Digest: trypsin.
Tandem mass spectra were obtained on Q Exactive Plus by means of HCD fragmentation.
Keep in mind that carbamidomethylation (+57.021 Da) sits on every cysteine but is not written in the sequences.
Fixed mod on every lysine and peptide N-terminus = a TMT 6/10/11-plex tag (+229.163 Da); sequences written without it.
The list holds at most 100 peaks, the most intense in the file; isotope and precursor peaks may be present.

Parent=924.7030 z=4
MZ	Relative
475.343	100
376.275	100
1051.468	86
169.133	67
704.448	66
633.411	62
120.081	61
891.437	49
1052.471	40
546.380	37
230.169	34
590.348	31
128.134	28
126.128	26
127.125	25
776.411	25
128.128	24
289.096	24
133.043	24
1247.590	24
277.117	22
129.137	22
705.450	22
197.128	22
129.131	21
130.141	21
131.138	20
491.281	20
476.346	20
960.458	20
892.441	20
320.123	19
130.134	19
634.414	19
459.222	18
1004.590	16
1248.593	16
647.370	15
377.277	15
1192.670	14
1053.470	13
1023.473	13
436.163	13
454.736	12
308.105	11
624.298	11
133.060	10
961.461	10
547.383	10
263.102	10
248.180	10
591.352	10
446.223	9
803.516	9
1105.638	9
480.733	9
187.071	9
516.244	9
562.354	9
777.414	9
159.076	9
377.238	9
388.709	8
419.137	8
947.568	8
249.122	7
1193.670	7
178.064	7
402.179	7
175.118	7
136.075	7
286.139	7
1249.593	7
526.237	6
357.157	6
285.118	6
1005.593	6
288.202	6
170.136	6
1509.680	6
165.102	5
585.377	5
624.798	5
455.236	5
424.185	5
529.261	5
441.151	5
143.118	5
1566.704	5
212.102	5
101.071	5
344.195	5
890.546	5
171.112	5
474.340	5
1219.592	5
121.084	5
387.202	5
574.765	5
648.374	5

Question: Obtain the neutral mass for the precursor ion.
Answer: Result 3694.783 Da; calc: (m/z − 1.00728) × 4.

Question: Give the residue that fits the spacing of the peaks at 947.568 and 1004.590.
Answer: Observed 57.022, residue mass 57.021, matched to glycine (G).

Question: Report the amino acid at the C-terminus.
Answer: K (lysine).

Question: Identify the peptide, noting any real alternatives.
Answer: FNVGEDCPVFDGLFEFCQLSTGGSVASAVK, probability 0.99

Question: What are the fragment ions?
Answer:
y1	376.275
y2	475.343
y3	546.380
y4	633.411
y5	704.448
y6	803.516
y7	890.546
y8	947.568
y9	1004.590
y10	1105.638
y11	1192.670
b1	377.238
b2	491.281
b3	590.348
b4	647.370
b5	776.411
b6	891.437
b7	1051.468
b9	1247.590
b11	1509.680
b12	1566.704
a3	562.354
a7	1023.473
a9	1219.592
int(GL-CO)	143.118
int(TG)	159.076
int(PV-CO)	169.133
int(GL)	171.112
int(GE)	187.071
int(PV)	197.128
int(FE-CO)	249.122
int(FD)	263.102
int(FE)	277.117
int(VGE)	286.139
int(CQ)	289.096
int(FC)	308.105
int(FDG)	320.123
int(PVF)	344.195
int(CPV)	357.157
int(CQL)	402.179
int(FEF)	424.185
int(FCQ)	436.163
int(PVFD)	459.222
int(PVFDG)	516.244
imm. Q	101.071
imm. F	120.081
imm. C(cam)	133.043
whole tag	230.169
reporter ion	126.128
reporter ion	127.125
reporter ion	128.128
reporter ion	128.134
reporter ion	129.131
reporter ion	129.137
reporter ion	130.134
reporter ion	130.141
reporter ion	131.138
imm. F isotope	121.084
int(PV-CO) isotope	170.136
y1 isotope	377.277
y2 isotope	476.346
y3 isotope	547.383
b3 isotope	591.352
y4 isotope	634.414
b4 isotope	648.374
y5 isotope	705.450
b5 isotope	777.414
b6 isotope	892.441
y9 isotope	1005.593
b7 isotope	1052.471
b7 2nd isotope	1053.470
y11 isotope	1193.670
b9 isotope	1248.593
b9 2nd isotope	1249.593

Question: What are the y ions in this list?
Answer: y1, y2, y3, y4, y5, y6, y7, y8, y9, y10 and y11.

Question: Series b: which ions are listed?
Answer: b1, b2, b3, b4, b5, b6, b7, b9, b11 and b12.

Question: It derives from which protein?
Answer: Histone deacetylase 1 (Hdac1, O09106), residues 94 to 123.

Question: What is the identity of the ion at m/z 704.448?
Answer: Assignment for m/z 704.448: y5, i.e. the last 5 residues (ASAVK), charge 1+.